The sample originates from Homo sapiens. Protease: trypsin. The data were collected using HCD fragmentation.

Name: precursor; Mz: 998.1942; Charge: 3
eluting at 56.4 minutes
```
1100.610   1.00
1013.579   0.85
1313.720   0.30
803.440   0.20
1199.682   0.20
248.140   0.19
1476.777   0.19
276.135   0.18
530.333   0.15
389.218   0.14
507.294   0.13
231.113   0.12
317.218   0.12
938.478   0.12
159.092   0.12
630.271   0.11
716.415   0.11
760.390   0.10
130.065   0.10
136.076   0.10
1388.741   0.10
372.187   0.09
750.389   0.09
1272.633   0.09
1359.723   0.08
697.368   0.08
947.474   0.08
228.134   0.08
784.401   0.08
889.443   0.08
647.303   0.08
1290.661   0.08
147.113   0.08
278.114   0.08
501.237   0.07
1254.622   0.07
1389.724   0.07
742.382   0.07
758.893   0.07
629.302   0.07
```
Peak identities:
147.113 y1
317.218 y3
530.333 y5
716.415 y6
803.440 y7
1013.579 y9
507.294 y9^2
1100.610 y10
1199.682 y11
1313.720 y12
1476.777 y13
276.135 b2
389.218 b3
647.303 b5
760.390 b6
758.893 b12^2
372.187 b3-NH3
501.237 b4-NH3
629.302 b5-H2O
630.271 b5-NH3
742.382 b6-H2O
1272.633 b10-NH3
750.389 b12-NH3^2
938.478 b15-NH3^2
248.140 a2
228.134 internal-IN
278.114 internal-YN
697.368 internal-PLSWNV
136.076 imm(Y)
159.092 imm(W)
Proposed peptides:
* QFLEEINKWTVQYNVSPLSWNVAVK - almost certain, 99%
Formula: C140H210N34O39 | Precursor error: +3.8 ppm | Share of listed intensity explained: 86% | From protein: Tyrosine-protein phosphatase non-receptor type 9 (PTPN9, P43378) | Location: 25-49 | Taxon: Homo sapiens